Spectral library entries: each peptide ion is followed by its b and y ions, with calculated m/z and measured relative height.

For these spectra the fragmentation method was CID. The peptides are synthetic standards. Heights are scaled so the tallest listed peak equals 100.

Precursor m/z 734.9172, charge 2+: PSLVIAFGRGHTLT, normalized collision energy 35
298.1761 <11> b3
397.2445 <23> b4
444.7379 <1> y8²⁺
471.2562 <3> y4
480.2565 <1> y9²⁺
510.3286 <16> b5
528.2776 <5> y5
536.7985 <3> y10²⁺
568.3222 <23> b11²⁺
581.3657 <15> b6
586.3328 <3> y11²⁺
618.8460 <62> b12²⁺
642.8748 <7> y12²⁺
675.3881 <100> b13²⁺
684.3787 <15> y6
686.3908 <8> y13²⁺
728.4341 <1> b7
741.4002 <25> y7
785.4556 <3> b8
888.4686 <42> y8
941.5567 <21> b9
959.5057 <58> y9
998.5782 <9> b10
1072.5898 <42> y10
1135.6371 <14> b11
1171.6582 <9> y11

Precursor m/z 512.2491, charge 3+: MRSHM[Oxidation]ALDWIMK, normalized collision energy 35
147.1128 <2> y1
256.6235 <18> b4²⁺
278.1533 <18> y2
288.1489 <10> b2
330.1412 <60> b5²⁺
365.6598 <45> b6²⁺
375.1809 <5> b3
391.2374 <10> y3
403.2175 <12> y6²⁺
422.2018 <20> b7²⁺
438.7360 <10> y7²⁺
479.7153 <100> b8²⁺
572.7549 <45> b9²⁺
577.3167 <30> y4
580.7832 <10> y9²⁺
624.2992 <12> y10²⁺
629.2970 <58> b10²⁺
659.2752 <8> b5
692.3436 <38> y5
694.8173 <25> b11²⁺
702.3497 <32> y11²⁺
730.3123 <12> b6
805.4277 <48> y6
876.4648 <40> y7
958.4233 <5> b8

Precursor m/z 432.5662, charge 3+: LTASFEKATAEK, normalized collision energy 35
215.1390 <15> b2
424.7292 <1> b8²⁺
448.2402 <1> y4
462.2453 <2> y8²⁺
505.7613 <10> y9²⁺
519.2773 <2> y5
541.2798 <100> y10²⁺
575.2930 <1> b11²⁺
591.8037 <42> y11²⁺

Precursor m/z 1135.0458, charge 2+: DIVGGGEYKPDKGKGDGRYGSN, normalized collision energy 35
628.2937 <14> b7
653.3002 <86> y6
675.8235 <2> y13²⁺
751.3859 <2> b15²⁺
768.3271 <4> y7
791.3570 <24> b8
808.8994 <10> b16²⁺
821.4026 <6> y15²⁺
825.3486 <16> y8
837.4101 <4> b17²⁺
885.9239 <4> y16²⁺
914.4346 <6> y17²⁺
915.4607 <10> b18²⁺
919.4520 <12> b9
942.9454 <8> y18²⁺
953.4435 <10> y9
971.4561 <12> y19²⁺
996.9923 <6> b19²⁺
1010.4650 <33> y10
1016.5048 <16> b10
1020.9903 <27> y20²⁺
1025.5031 <8> b20²⁺
1069.0190 <80> b21²⁺
1077.5323 <100> y21²⁺
1131.5317 <4> b11
1138.5599 <18> y11
1253.5869 <4> y12
1259.6266 <20> b12
1316.6481 <6> b13
1350.6396 <67> y13
1444.7430 <22> b14
1478.7346 <12> y14
1501.7645 <8> b15
1616.7915 <90> b16
1641.7980 <10> y15

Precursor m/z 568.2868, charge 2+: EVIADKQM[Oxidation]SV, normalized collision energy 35
229.1183 <15> b2
342.2024 <8> b3
454.2313 <38> y8²⁺
466.2313 <15> b8²⁺
503.7655 <100> y9²⁺
509.7473 <23> b9²⁺
528.2664 <31> b5
608.3073 <23> y5
723.3342 <31> y6
794.3713 <38> y7
907.4553 <15> y8
931.4553 <15> b8
1006.5237 <15> y9

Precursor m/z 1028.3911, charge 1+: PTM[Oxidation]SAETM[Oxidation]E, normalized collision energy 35
295.0958 <2> y2
346.1431 <8> b3
396.1435 <9> y3
433.1751 <8> b4
504.2122 <22> b5
525.1861 <2> y4
596.2232 <11> y5
633.2549 <100> b6
683.2552 <21> y6
734.3026 <53> b7
830.2906 <23> y7
881.3380 <71> b8
931.3383 <11> y8

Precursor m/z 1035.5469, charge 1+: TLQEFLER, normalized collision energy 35
343.1976 <5> b3
417.2456 <5> y3
472.2402 <8> b4
564.3140 <100> y4
619.3086 <13> b5
693.3566 <13> y5
732.3926 <9> b6
821.4152 <10> y6
861.4352 <8> b7
934.4993 <11> y7

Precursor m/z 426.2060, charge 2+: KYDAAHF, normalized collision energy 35
166.0863 <10> y1
275.1370 <5> b5²⁺
292.1656 <5> b2
303.1452 <16> y2
343.6665 <100> b6²⁺
374.1823 <3> y3
407.1925 <9> b3
445.2194 <14> y4
549.2667 <28> b5
560.2463 <41> y5
686.3256 <22> b6
723.3097 <97> y6

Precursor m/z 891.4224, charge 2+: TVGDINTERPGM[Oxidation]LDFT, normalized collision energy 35
267.1339 <1> y2
373.1718 <5> b4
486.2558 <5> b5
495.2449 <2> y4
600.2988 <5> b6
644.3035 <2> b12²⁺
648.7981 <3> y11²⁺
699.3018 <2> y6
700.8456 <6> b13²⁺
701.3464 <6> b7
705.3401 <2> y12²⁺
758.3590 <37> b14²⁺
791.3643 <30> y14²⁺
796.3546 <83> y7
830.3890 <8> b8
831.8932 <70> b15²⁺
840.8985 <3> y15²⁺
952.4557 <43> y8
986.4902 <100> b9
1081.4983 <19> y9
1083.5430 <1> b10
1140.5643 <2> b11
1182.5459 <25> y10
1287.5997 <11> b12
1296.5889 <36> y11
1400.6838 <5> b13
1409.6730 <7> y12
1515.7108 <5> b14
1524.6998 <2> y13
1581.7213 <10> y14